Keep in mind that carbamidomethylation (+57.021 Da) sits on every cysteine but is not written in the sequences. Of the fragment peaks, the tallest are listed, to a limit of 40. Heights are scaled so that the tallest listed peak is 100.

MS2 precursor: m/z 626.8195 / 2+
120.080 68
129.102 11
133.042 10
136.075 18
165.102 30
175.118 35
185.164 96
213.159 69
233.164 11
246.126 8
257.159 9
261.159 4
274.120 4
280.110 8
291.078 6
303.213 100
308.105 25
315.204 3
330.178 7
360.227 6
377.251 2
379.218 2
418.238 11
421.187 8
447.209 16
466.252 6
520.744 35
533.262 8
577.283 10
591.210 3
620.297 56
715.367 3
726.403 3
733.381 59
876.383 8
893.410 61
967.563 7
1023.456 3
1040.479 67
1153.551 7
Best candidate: VLFCLSDDKR
How sure: 99%
PTMs: only the fixed ones
Bond coverage: 9 of 9
Protein match: Cofilin-2 (CFL2, Q9Y281)
Residues: 36-45
Labelled peaks:
120.080 68 imm(F)
129.102 11 none
133.042 10 imm(C(cam))
136.075 18 none
165.102 30 none
175.118 35 y1
185.164 96 a2
213.159 69 b2
233.164 11 internal LF-CO
246.126 8 internal CL-CO
257.159 9 none
261.159 4 internal LF
274.120 4 internal CL
280.110 8 internal FC-CO
291.078 6 none
303.213 100 y2
308.105 25 internal FC
315.204 3 none
330.178 7 none
360.227 6 b3
377.251 2 none
379.218 2 none
418.238 11 y3
421.187 8 internal LFC
447.209 16 y7²⁺
466.252 6 none
520.744 35 y8²⁺
533.262 8 y4
577.283 10 y9²⁺
591.210 3 none
620.297 56 y5
715.367 3 y6-H2O
726.403 3 none
733.381 59 y6
876.383 8 y7-NH3
893.410 61 y7
967.563 7 none
1023.456 3 y8-NH3
1040.479 67 y8
1153.551 7 none

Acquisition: Sample species: Homo sapiens. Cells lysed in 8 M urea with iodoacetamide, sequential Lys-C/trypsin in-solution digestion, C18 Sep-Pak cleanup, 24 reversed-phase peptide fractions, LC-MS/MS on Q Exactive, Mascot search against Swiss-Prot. The sample: run type: fraction series; strain: HCCLM3; material: cells; health: hepatocellular carcinoma; method: Q Exactive, data-dependent LC-MS/MS. Fragmentation: HCD.